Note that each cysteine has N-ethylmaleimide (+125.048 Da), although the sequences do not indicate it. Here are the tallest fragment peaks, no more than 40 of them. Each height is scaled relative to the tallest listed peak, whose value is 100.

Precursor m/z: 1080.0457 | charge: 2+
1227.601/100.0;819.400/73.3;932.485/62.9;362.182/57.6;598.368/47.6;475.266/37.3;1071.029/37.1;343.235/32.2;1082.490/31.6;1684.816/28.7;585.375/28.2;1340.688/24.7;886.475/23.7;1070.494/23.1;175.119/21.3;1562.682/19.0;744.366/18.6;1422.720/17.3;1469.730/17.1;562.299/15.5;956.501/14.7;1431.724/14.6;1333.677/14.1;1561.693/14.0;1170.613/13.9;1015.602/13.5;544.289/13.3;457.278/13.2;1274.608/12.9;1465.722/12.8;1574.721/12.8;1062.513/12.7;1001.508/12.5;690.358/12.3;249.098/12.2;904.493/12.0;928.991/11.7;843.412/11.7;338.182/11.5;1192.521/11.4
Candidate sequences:
1. (-17.03)-QHLLSQELPEDWDKNPVK (99%)
Mods: cyclisation to pyroglutamate on the N-terminus
Calculated monoisotopic mass: 2158.0695 Da
Cleavages seen: 12 of 17
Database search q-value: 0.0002
Species: Drosophila melanogaster
Stretches of unproven order: Q1-H2, P9-E10, W12-D13, P16-K18
Fragment ions: 249.098 b2 | 343.235 y3 | 362.182 b3 | 457.278 y4 | 475.266 b4 | 544.289 b5-H2O | 562.299 b5 | 585.375 y5 | 690.358 b6 | 819.400 b7 | 886.475 y7 | 904.493 a8 | 932.485 b8 | 1001.508 y8 | 1071.029 precursor-H2O^2 | 1227.601 y10 | 1340.688 y11 | 1469.730 y12 | 1574.721 b13 | 1684.816 y14

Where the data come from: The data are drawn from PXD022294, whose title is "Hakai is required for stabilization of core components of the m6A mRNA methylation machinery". The sample was obtained from Drosophila melanogaster. Recorded for this sample: strain: S2R+; material: cells; silac mix: Hakai knockdown (heavy) vs lacZ control knockdown (light), forward. Protein cleavage by trypsin. Spectra from Q Exactive Plus, fragmentation method HCD.